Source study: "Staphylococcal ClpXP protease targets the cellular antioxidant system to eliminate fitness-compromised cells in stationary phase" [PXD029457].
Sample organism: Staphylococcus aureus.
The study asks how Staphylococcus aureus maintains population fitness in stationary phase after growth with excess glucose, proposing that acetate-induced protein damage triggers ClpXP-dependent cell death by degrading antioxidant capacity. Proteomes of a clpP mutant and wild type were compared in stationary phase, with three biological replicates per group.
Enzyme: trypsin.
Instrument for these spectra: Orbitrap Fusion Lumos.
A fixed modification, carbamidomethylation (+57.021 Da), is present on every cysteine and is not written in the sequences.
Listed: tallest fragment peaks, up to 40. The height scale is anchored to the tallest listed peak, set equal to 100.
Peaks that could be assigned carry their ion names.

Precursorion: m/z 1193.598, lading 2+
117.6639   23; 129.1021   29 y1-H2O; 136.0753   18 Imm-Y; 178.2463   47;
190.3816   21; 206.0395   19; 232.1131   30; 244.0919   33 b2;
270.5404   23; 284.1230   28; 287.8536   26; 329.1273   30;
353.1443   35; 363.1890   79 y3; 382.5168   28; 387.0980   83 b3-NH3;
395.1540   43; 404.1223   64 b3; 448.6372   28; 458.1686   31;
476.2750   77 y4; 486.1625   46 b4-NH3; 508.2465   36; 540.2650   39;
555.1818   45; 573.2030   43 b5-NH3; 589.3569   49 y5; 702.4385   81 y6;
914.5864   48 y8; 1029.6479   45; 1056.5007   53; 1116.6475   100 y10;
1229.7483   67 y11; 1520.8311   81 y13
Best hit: QDCVSEFYQLSDLVLLLSEK - 99%
PTMs: only the fixed ones
Chemical formula: C106H168N24O36S
Calculated monoisotopic mass: 2385.1774 Da
Explained intensity: 59%